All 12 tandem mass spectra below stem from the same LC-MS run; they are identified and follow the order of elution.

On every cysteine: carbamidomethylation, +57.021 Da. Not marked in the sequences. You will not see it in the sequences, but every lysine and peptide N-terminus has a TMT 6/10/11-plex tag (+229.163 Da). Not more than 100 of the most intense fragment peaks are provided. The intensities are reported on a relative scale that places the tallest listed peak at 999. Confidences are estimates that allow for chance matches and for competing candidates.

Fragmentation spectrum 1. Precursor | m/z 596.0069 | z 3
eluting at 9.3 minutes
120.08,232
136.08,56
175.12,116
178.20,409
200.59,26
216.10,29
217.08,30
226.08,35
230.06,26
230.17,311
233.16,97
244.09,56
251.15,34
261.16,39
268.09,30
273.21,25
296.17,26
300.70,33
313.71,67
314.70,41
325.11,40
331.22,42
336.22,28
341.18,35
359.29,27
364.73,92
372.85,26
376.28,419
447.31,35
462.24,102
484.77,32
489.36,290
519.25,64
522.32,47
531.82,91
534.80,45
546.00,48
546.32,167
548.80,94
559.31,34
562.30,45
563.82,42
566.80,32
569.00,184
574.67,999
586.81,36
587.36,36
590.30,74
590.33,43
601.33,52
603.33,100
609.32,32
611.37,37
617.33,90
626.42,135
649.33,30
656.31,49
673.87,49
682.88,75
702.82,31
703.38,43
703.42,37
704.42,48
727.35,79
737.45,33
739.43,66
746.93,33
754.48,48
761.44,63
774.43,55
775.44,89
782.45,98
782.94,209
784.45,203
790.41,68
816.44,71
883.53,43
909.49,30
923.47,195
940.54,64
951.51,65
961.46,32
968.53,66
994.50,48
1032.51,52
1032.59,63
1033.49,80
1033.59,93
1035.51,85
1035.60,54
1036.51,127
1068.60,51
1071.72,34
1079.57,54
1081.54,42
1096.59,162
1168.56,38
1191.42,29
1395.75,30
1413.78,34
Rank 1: LREQM[Oxidation]EQHLK [0.90]
Peak assignments: 230.17: intact tag, 313.71: y3++, 314.70: b3++, 376.28: y1, 489.36: y2, 574.67: precursor-CH4SO+++, 590.33: precursor-NH3+++, 611.37: b3-NH3, 626.42: y3, 649.33: b8++, 737.45: y4-NH3, 739.43: b4-NH3, 754.48: y4, 883.53: y5, 968.53: b6-CH4SO, 1096.59: b7-CH4SO
Another precursor seems to contribute: GSSELSPER, charge 2, m/z 595.81; its peaks: 175.12: y1, 590.30: b4, 601.33: y5, 703.38: b5, 790.41: b6

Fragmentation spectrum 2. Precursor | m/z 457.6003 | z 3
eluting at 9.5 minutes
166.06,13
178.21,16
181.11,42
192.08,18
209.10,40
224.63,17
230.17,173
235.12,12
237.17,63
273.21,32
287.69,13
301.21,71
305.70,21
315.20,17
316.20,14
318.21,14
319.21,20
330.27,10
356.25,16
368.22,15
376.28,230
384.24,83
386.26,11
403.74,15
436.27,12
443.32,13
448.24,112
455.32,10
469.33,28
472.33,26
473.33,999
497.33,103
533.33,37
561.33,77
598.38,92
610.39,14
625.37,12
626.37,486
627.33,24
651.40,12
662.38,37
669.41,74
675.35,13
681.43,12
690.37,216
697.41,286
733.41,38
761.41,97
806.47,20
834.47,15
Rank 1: AM[Oxidation]LEAHPK [0.99]
Peak assignments: 181.11: int. AH-CO, 209.10: int. AH, 230.17: intact tag, 235.12: int. HP, 237.17: y2++, 273.21: a1, 301.21: b1, 305.70: y3++, 376.28: y1, 384.24: b2-CH4SO, 436.27: precursor-CH4SO+++, 448.24: b2, 455.32: y2-H2O, 473.33: y2, 497.33: b3-CH4SO, 533.33: a3, 561.33: b3, 610.39: y3, 626.37: b4-CH4SO, 662.38: a4, 681.43: y4, 690.37: b4, 697.41: b5-CH4SO, 733.41: a5, 761.41: b5, 834.47: b6-CH4SO

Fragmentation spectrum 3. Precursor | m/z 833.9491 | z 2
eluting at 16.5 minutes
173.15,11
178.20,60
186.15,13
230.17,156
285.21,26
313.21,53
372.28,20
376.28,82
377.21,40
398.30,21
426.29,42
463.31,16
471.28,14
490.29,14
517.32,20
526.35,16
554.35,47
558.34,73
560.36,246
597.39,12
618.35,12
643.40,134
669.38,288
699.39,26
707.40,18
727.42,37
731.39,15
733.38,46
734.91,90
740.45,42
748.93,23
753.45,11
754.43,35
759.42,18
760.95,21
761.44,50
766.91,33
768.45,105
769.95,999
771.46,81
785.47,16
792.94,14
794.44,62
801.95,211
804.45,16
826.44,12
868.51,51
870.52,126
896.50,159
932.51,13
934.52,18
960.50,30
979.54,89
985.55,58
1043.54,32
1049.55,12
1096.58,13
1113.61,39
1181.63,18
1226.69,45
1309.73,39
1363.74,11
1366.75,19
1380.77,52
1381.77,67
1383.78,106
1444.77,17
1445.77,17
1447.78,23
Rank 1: M[Oxidation]LQDVQM[Oxidation]PSK [0.90]
Peak assignments: 230.17: intact tag, 376.28: y1, 377.21: b1, 426.29: b2-CH4SO, 463.31: y2, 490.29: b2, 554.35: b3-CH4SO, 560.36: y3, 618.35: b3, 643.40: y4-CH4SO, 669.38: b4-CH4SO, 707.40: y4, 733.38: b4, 768.45: b5-CH4SO, 771.46: y5-CH4SO, 801.95: precursor-CH4SO++, 870.52: y6-CH4SO, 896.50: b6-CH4SO, 932.51: a6, 934.52: y6, 960.50: b6, 985.55: y7-CH4SO, 1043.54: b7-CH4SO, 1049.55: y7, 1113.61: y8-CH4SO, 1226.69: y9-CH4SO

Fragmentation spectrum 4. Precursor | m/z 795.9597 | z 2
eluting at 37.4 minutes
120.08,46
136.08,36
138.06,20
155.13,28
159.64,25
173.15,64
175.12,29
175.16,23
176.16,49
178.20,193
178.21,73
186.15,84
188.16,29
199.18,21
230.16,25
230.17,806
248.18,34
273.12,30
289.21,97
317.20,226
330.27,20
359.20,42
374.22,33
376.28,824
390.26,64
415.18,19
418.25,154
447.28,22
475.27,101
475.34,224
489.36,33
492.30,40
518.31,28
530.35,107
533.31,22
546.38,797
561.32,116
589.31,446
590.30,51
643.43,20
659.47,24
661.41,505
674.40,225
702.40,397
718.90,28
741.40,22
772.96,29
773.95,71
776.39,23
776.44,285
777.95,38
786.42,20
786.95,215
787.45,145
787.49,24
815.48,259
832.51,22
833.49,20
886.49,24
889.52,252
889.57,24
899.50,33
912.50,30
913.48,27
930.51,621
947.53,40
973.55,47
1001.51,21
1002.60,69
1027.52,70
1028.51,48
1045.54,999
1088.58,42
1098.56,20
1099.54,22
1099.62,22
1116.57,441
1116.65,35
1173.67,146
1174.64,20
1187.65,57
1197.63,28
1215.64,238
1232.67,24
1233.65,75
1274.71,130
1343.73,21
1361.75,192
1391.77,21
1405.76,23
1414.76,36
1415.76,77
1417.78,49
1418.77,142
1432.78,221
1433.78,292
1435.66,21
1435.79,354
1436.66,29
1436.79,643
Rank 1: STGNLLDDAVK [0.99]
Peak assignments: 230.17: intact tag, 273.12: int. TGN, 289.21: a1, 317.20: b1, 376.28: y1, 390.26: a2, 415.18: int. LDDA, 418.25: b2, 447.28: a3, 475.27: b3, 475.34: y2, 546.38: y3, 561.32: a4, 589.31: b4, 661.41: y4, 674.40: a5, 702.40: b5, 776.44: y5, 786.95: precursor-H2O++, 787.45: precursor-NH3++, 787.49: a6, 815.48: b6, 889.52: y6, 912.50: b7-H2O, 913.48: b7-NH3, 930.51: b7, 1002.60: y7, 1027.52: b8-H2O, 1028.51: b8-NH3, 1045.54: b8, 1088.58: a9, 1098.56: b9-H2O, 1099.54: b9-NH3, 1099.62: y8-NH3, 1116.57: b9, 1116.65: y8, 1173.67: y9, 1187.65: a10, 1197.63: b10-H2O, 1215.64: b10, 1274.71: y10

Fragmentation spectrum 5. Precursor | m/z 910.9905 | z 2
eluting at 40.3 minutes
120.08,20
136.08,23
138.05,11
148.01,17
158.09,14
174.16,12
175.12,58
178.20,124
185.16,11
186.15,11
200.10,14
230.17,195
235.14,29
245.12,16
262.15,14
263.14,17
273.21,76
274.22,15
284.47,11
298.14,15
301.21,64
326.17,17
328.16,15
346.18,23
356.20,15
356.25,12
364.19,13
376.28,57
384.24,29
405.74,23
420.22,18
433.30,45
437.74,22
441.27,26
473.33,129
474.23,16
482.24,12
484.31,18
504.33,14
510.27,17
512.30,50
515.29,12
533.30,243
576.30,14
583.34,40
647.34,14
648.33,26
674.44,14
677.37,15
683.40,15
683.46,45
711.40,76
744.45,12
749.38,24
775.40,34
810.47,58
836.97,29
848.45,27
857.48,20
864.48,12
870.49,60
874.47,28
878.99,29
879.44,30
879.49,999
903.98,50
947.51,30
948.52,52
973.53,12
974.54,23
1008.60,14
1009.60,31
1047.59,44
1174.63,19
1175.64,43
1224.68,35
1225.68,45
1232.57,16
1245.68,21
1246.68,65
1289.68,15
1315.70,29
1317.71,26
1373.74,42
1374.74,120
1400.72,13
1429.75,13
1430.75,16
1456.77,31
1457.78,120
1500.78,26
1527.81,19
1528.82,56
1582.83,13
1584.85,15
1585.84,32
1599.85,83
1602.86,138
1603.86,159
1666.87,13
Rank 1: AM[Oxidation]GAAQVVVTDLSASR [0.99]
Peak assignments: 158.09: y1-NH3, 175.12: y1, 230.17: intact tag, 245.12: y2-NH3, 262.15: y2, 273.21: a1, 301.21: b1, 384.24: b2-CH4SO, 420.22: y4, 441.27: b3-CH4SO, 512.30: b4-CH4SO, 515.29: y5-H2O, 533.30: y5, 576.30: b4, 583.34: b5-CH4SO, 647.34: b5, 648.33: y6, 711.40: b6-CH4SO, 749.38: y7, 775.40: b6, 810.47: b7-CH4SO, 848.45: y8, 874.47: b7, 878.99: precursor-CH4SO++, 947.51: y9, 973.53: b8, 1008.60: b9-CH4SO, 1174.63: y11, 1224.68: b11-CH4SO, 1225.68: b11-CH4SO iso1, 1245.68: y12, 1373.74: y14, 1456.77: y15-CH4SO

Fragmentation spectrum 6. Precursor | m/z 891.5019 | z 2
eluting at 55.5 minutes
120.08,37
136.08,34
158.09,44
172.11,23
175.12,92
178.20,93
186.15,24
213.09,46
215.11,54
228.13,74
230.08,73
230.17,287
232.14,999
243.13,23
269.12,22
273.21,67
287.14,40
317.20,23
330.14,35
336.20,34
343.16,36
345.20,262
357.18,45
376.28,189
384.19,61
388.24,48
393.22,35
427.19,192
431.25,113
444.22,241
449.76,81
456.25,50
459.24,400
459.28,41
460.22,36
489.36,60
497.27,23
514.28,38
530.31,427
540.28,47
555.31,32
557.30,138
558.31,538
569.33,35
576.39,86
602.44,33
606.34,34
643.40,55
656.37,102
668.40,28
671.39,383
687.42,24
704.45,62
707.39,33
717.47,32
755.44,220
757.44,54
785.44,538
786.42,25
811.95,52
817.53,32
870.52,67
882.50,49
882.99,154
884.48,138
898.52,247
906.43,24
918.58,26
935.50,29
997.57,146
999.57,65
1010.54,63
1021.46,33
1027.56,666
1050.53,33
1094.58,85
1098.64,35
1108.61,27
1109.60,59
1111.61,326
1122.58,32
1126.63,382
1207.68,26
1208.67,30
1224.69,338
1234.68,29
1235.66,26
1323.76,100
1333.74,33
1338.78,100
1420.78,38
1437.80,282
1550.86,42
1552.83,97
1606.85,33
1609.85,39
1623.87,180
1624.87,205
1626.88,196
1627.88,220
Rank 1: DNVINLEVVLPDGR [0.99]
Peak assignments: 158.09: y1-NH3, 175.12: y1, 213.09: int. PD, 215.11: y2-NH3, 228.13: int. IN, 230.17: intact tag, 232.14: y2, 243.13: int. LE, 317.20: a1, 330.14: y3-NH3, 345.20: b1, 357.18: int. NLE, 427.19: y4-NH3, 431.25: a2, 444.22: y4, 456.25: int. NLEV, 459.24: b2, 530.31: a3, 540.28: y5-NH3, 557.30: y5, 558.31: b3, 643.40: a4, 656.37: y6, 671.39: b4, 755.44: y7, 757.44: a5, 785.44: b5, 870.52: a6, 882.50: precursor-H2O++, 882.99: precursor-NH3++, 884.48: y8, 898.52: b6, 997.57: y9, 999.57: a7, 1010.54: b7-NH3, 1027.56: b7, 1094.58: y10-NH3, 1098.64: a8, 1108.61: b8-H2O, 1109.60: b8-NH3, 1111.61: y10, 1126.63: b8, 1208.67: b9-NH3, 1224.69: y11, 1323.76: y12, 1338.78: b10, 1420.78: y13-NH3, 1437.80: y13, 1550.86: b12

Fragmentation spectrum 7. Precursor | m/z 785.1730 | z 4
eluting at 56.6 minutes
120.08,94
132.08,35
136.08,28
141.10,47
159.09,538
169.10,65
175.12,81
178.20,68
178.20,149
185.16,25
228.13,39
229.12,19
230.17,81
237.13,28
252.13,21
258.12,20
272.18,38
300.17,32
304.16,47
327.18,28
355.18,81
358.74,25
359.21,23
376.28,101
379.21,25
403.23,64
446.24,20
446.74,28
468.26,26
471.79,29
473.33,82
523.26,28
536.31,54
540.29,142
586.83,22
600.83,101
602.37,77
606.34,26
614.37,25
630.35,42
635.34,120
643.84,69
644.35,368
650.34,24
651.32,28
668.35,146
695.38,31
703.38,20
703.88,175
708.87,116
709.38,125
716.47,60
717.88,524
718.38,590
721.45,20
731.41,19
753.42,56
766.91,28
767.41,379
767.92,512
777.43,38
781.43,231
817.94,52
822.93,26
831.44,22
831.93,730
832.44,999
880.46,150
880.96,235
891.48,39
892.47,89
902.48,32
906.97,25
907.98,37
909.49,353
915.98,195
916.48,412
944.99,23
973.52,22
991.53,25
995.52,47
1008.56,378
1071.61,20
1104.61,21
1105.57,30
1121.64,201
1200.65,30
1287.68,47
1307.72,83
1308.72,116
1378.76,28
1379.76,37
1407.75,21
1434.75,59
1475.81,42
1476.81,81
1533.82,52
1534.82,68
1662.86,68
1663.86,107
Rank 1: EKPEEESFVEPAWLVQLQHVER [0.99]
Peak assignments: 120.08: imm. F, 141.10: int. PA-CO, 159.09: imm. W, 169.10: int. PA, 175.12: y1, 228.13: int. VQ, 229.12: int. VE, 230.17: intact tag, 237.13: int. HV, 258.12: int. AW, 272.18: int. WL-CO, 300.17: int. WL, 304.16: y2, 355.18: int. PAW, 358.74: b2++, 359.21: b1, 379.21: int. LQH, 403.23: y3, 446.24: y7-H2O++, 446.74: y7-NH3++, 468.26: int. PAWL, 471.79: b4++, 523.26: y4-NH3, 536.31: b5++, 540.29: y4, 600.83: b6++, 635.34: b7-H2O++, 644.35: b7++, 650.34: y5-H2O, 651.32: y5-NH3, 668.35: y5, 708.87: b8-H2O++, 709.38: b8-H2O++ iso1, 716.47: b2, 717.88: b8++, 718.38: b8++ iso1, 767.41: b9++, 767.92: b9++ iso1, 781.43: y6, 822.93: b10-H2O++, 831.93: b10++, 832.44: b10++ iso1, 880.46: b11++, 880.96: b11++ iso1, 891.48: y7-H2O, 892.47: y7-NH3, 906.97: b12-H2O++, 909.49: y7, 915.98: b12++, 916.48: b12++ iso1, 991.53: y8-NH3, 1008.56: y8, 1071.61: b5, 1104.61: y9-NH3, 1121.64: y9, 1200.65: b6, 1287.68: b7, 1307.72: y10, 1308.72: y10 iso1, 1378.76: y11, 1379.76: y11 iso1, 1434.75: b8, 1475.81: y12, 1533.82: b9, 1534.82: b9 iso1, 1662.86: b10, 1663.86: b10 iso1

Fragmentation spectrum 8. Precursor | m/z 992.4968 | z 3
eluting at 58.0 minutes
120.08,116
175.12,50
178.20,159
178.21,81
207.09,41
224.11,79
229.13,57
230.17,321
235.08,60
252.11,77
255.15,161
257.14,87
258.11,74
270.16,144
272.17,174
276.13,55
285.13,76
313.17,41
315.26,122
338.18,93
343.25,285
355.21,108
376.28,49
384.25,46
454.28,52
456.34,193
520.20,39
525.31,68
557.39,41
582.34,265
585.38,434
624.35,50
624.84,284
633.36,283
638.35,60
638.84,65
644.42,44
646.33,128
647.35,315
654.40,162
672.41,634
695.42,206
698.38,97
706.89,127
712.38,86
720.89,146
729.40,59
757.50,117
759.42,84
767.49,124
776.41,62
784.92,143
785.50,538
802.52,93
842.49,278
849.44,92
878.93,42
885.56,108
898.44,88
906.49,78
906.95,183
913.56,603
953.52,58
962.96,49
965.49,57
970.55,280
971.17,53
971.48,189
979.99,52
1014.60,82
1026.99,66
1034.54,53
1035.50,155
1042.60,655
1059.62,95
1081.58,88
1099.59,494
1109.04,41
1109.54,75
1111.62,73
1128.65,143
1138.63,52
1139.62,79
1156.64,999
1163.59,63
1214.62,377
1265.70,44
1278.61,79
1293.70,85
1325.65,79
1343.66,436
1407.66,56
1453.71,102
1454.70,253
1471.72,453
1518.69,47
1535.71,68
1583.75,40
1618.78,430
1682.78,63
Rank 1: LLESLQENHFQEDEQFLGAVM[Oxidation]PR [0.99]
Peak assignments: 120.08: imm. F, 175.12: y1, 224.11: int. NH-CO, 230.17: intact tag, 252.11: int. NH, 255.15: y2-NH3, 257.14: int. HF-CO, 258.11: int. QE, 272.17: y2, 276.13: int. FQ, 285.13: int. HF, 315.26: a1, 343.25: b1, 355.21: y3-CH4SO, 454.28: y4-CH4SO, 456.34: b2, 520.20: int. FQED, 525.31: y5-CH4SO, 557.39: a3, 582.34: y6-CH4SO, 585.38: b3, 638.35: b9-H2O++, 638.84: b9-NH3++, 644.42: a4, 646.33: y6, 647.35: b9++, 654.40: b4-H2O, 672.41: b4, 695.42: y7-CH4SO, 712.38: b10-NH3++, 720.89: b10++, 757.50: a5, 759.42: y7, 767.49: b5-H2O, 776.41: b11-NH3++, 784.92: b11++, 785.50: b5, 842.49: y8-CH4SO, 849.44: b12++, 885.56: a6, 898.44: b13-NH3++, 906.49: y8, 906.95: b13++, 913.56: b6, 962.96: b14-NH3++, 970.55: y9-CH4SO, 971.17: precursor-CH4SO+++, 971.48: b14++, 1014.60: a7, 1026.99: b15-NH3++, 1034.54: y9, 1035.50: b15++, 1042.60: b7, 1099.59: y10-CH4SO, 1109.04: b16++, 1109.54: b16++ iso1, 1128.65: a8, 1138.63: b8-H2O, 1139.62: b8-NH3, 1156.64: b8, 1163.59: y10, 1214.62: y11-CH4SO, 1265.70: a9, 1278.61: y11, 1293.70: b9, 1343.66: b21-H2O++, 1407.66: y12, 1471.72: y13-CH4SO, 1518.69: y13-NH3, 1535.71: y13, 1618.78: y14-CH4SO, 1682.78: y14

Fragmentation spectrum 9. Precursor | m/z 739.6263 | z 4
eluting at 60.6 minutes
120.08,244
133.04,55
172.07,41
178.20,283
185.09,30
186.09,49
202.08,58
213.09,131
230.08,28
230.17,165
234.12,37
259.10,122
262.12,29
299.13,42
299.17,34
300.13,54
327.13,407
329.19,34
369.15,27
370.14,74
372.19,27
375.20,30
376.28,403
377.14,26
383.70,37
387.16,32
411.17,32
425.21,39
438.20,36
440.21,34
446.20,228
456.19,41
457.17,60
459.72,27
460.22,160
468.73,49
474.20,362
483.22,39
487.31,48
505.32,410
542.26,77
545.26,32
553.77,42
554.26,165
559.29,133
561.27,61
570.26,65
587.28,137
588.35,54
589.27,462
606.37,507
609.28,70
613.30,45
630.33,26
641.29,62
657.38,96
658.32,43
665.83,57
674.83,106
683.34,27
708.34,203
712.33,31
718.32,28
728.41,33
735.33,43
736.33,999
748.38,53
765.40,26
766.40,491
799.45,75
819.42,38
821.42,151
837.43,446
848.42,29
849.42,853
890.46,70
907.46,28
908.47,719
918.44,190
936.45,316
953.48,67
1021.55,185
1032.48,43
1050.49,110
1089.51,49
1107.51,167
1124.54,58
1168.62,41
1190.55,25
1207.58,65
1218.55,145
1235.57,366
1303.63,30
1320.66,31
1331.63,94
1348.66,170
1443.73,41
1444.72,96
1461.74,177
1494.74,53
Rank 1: DDEFLSNGQLLPDNFIAACTEK [0.99]
Peak assignments: 120.08: imm. F, 133.04: imm. C(cam), 172.07: int. NG, 185.09: int. PD-CO, 186.09: int. GQ, 202.08: int. SN, 213.09: int. PD, 230.08: int. DN, 230.17: intact tag, 234.12: int. NF-CO, 259.10: int. SNG, 262.12: int. NF, 299.17: int. GQL, 300.13: int. NGQ, 327.13: int. PDN, 372.19: int. LSNG, 375.20: int. NFI, 376.28: y1, 377.14: int. DNF, 383.70: y4++, 387.16: int. SNGQ, 440.21: int. LPDN, 460.22: b2, 474.20: int. PDNF, 487.31: y2-H2O, 505.32: y2, 561.27: a3, 587.28: int. PDNFI, 588.35: y3-H2O, 589.27: b3, 606.37: y3, 658.32: int. PDNFIA, 708.34: a4, 718.32: b4-H2O, 736.33: b4, 748.38: y4-H2O, 766.40: y4, 819.42: y5-H2O, 821.42: a5, 837.43: y5, 849.42: b5, 890.46: y6-H2O, 908.47: y6, 918.44: b6-H2O, 936.45: b6, 1021.55: y7, 1032.48: b7-H2O, 1050.49: b7, 1089.51: b8-H2O, 1107.51: b8, 1168.62: y8, 1207.58: a9, 1218.55: b9-NH3, 1235.57: b9, 1320.66: a10, 1331.63: b10-NH3, 1348.66: b10, 1443.73: b11-H2O, 1444.72: b11-NH3, 1461.74: b11, 1494.74: y11

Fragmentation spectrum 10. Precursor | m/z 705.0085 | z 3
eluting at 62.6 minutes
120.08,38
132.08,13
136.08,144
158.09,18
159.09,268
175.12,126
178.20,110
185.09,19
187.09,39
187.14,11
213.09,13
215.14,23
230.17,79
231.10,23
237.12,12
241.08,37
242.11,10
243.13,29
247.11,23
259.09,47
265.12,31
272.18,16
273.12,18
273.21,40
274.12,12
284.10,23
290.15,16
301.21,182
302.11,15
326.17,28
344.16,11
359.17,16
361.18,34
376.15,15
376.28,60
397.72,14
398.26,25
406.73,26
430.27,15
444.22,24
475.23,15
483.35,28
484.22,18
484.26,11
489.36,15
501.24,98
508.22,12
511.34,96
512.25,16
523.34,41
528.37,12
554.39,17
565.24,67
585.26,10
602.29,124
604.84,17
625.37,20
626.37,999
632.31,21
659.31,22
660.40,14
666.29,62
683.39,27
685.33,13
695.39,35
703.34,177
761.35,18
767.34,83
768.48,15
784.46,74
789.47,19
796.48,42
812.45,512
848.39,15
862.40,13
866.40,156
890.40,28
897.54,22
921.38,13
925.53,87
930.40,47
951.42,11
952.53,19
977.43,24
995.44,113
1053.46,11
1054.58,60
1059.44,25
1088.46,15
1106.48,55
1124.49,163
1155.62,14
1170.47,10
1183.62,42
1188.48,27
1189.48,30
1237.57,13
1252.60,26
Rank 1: APIDWIEEYTTGM[Oxidation]ADR [0.99]
Peak assignments: 136.08: imm. Y, 158.09: y1-NH3, 159.09: imm. W, 175.12: y1, 215.14: int. IE-CO, 230.17: intact tag, 231.10: int. EE-CO, 237.12: int. YT-CO, 241.08: int. EE-H2O, 243.13: int. IE, 247.11: int. YT-H2O, 259.09: int. EE, 265.12: int. YT, 273.12: y2-NH3, 273.21: a1, 274.12: y5-H2O++, 290.15: y2, 301.21: b1, 302.11: int. DW, 326.17: int. PID, 344.16: y3-NH3, 361.18: y3, 398.26: b2, 444.22: y4-CH4SO, 483.35: a3, 501.24: y5-CH4SO, 508.22: y4, 511.34: b3, 512.25: int. PIDW, 565.24: y5, 602.29: y6-CH4SO, 626.37: b4, 666.29: y6, 703.34: y7-CH4SO, 767.34: y7, 784.46: a5, 812.45: b5, 866.40: y8-CH4SO, 897.54: a6, 925.53: b6, 930.40: y8, 995.44: y9-CH4SO, 1054.58: b7, 1059.44: y9, 1124.49: y10-CH4SO, 1155.62: a8, 1170.47: y10-H2O, 1183.62: b8, 1188.48: y10, 1189.48: y10 iso1, 1237.57: y11-CH4SO

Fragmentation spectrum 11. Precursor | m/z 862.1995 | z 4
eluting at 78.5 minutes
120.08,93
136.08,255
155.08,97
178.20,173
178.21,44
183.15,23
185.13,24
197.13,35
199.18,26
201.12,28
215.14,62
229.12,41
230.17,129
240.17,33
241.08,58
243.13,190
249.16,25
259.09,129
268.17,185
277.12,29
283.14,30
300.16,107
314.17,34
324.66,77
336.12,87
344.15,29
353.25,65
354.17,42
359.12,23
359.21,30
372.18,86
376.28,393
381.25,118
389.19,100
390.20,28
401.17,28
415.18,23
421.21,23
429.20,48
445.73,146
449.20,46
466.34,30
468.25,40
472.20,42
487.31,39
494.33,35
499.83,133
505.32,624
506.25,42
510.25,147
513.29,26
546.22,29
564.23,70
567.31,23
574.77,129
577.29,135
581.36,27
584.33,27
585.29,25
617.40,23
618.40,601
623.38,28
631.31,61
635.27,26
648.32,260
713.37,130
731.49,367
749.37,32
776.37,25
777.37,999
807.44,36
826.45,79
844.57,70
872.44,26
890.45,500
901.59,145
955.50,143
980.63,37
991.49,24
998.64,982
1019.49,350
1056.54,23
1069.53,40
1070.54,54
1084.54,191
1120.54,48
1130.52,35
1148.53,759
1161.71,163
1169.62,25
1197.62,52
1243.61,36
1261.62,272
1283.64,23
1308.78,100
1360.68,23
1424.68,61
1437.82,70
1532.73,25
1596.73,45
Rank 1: EM[Oxidation]AAELEELYGDIDALEFYPGLLLEK [0.99]
Peak assignments: 120.08: imm. F, 136.08: imm. Y, 155.08: int. PG, 185.13: int. AL, 201.12: int. DI-CO, 215.14: int. EL-CO, 229.12: int. DI, 230.17: intact tag, 241.08: int. EE-H2O, 243.13: int. EL, 259.09: int. EE, 268.17: int. PGL, 277.12: int. EF, 300.16: int. IDA, 314.17: int. AEL, 336.12: int. YGD, 344.15: int. DID, 354.17: int. ELE-H2O, 359.21: b1, 372.18: int. ELE, 376.28: y1, 381.25: int. PGLL, 390.20: int. LEF, 401.17: int. GDID, 415.18: int. DIDA, 429.20: int. DALE, 449.20: int. LYGD, 487.31: y2-H2O, 494.33: int. PGLLL, 499.83: y7++, 505.32: y2, 506.25: b2, 513.29: b3-CH4SO, 577.29: b3, 581.36: y8++, 584.33: b4-CH4SO, 618.40: y3, 623.38: int. PGLLLE, 648.32: b4, 713.37: b5-CH4SO, 731.49: y4, 749.37: a5, 777.37: b5, 826.45: b6-CH4SO, 844.57: y5, 872.44: b6-H2O, 890.45: b6, 901.59: y6, 955.50: b7-CH4SO, 980.63: y7-H2O, 991.49: a7, 998.64: y7, 1019.49: b7, 1084.54: b8-CH4SO, 1120.54: a8, 1130.52: b8-H2O, 1148.53: b8, 1161.71: y8, 1197.62: b9-CH4SO, 1243.61: b9-H2O, 1261.62: b9, 1308.78: y9, 1360.68: b10-CH4SO, 1424.68: b10, 1437.82: y10, 1532.73: b12-CH4SO, 1596.73: b12

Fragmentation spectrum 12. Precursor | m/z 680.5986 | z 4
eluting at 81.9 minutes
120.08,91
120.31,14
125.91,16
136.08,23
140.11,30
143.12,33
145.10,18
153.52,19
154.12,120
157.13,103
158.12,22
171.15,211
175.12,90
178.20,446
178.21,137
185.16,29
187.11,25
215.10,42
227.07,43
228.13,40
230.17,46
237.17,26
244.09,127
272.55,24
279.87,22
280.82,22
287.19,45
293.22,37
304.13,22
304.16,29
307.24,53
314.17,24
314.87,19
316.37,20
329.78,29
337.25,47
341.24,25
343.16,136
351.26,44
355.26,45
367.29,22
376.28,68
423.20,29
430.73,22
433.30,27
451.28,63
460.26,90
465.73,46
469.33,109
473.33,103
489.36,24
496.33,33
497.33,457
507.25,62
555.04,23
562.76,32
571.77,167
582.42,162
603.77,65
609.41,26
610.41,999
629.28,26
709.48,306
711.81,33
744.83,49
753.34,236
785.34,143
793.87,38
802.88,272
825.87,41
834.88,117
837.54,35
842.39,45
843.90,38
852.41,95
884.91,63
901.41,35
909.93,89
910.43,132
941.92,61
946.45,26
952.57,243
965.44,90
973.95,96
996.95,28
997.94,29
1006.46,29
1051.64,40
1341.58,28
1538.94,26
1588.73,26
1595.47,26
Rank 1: GPLLVQDVVFTDEM[Oxidation]AHFDRER [0.99]
Peak assignments: 120.08: imm. F, 175.12: y1, 187.11: int. DV-CO, 215.10: int. DV, 228.13: int. VQ, 230.17: intact tag, 244.09: int. QD, 287.19: b1, 304.16: y2, 314.17: int. DVV, 343.16: int. VQD, 460.26: y3, 465.73: y7++, 469.33: a3, 497.33: b3, 571.77: y9-CH4SO++, 582.42: a4, 603.77: y9++, 610.41: b4, 709.48: b5, 711.81: y11++, 753.34: y12-CH4SO++, 785.34: y12++, 802.88: y13-CH4SO++, 825.87: y13-H2O++, 834.88: y13++, 837.54: b6, 842.39: y6-NH3, 909.93: y15-CH4SO++, 910.43: y15-CH4SO++ iso1, 941.92: y15++, 952.57: b7, 996.95: y16-H2O++, 1051.64: b8

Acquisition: Material from Mus musculus was analysed. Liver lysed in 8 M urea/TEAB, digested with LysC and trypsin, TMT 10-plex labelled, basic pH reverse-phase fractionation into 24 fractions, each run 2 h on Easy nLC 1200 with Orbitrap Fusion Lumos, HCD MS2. Sample conditions: run type: fraction series; material: liver; genotype: Hlcs floxed; time: 24 h fasted; tmt mix: eGFP-injected control and iCre-injected Hlcs liver knockout; fraction: 1. Cleaved with trypsin. Run on Orbitrap Fusion Lumos, fragmented with HCD.